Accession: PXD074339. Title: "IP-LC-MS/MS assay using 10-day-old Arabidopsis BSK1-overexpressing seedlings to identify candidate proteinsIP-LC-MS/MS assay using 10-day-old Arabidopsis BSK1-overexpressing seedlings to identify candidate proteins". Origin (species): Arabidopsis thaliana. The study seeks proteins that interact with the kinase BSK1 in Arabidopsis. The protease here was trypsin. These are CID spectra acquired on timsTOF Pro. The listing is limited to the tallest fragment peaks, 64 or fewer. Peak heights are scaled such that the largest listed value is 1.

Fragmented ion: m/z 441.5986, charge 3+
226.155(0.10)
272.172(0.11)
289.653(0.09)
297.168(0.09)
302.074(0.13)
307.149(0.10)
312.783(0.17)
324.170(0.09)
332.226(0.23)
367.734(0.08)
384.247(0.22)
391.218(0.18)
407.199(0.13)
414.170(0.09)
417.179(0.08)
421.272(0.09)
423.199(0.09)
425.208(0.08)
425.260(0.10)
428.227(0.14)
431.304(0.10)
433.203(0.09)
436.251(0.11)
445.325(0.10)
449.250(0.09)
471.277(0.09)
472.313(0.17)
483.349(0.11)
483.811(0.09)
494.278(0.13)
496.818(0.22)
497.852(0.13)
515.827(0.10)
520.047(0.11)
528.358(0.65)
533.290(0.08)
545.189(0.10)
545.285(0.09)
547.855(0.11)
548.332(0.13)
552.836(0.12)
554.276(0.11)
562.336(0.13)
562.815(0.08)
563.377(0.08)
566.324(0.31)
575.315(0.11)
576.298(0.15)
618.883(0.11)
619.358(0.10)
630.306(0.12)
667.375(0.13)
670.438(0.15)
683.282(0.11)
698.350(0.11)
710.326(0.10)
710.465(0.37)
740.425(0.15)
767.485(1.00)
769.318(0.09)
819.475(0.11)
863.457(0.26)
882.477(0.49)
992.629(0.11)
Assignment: SAATPKPAAPVK[Carbamidomethyl]K
Assignment confidence: 65%
Runners-up: SAATPKPAAPVKK[Carbamidomethyl], 10%
The fragments leave the site open.
Precursor neutral mass: 1321.774 Da
Marked peaks, assuming the first: 767.49 -> y7, 528.36 -> y4, 332.23 -> y2, 496.82 -> y9²⁺, 384.25 -> y7²⁺, 670.44 -> y6, 428.23 -> b5, 992.63 -> y9, 431.30 -> y3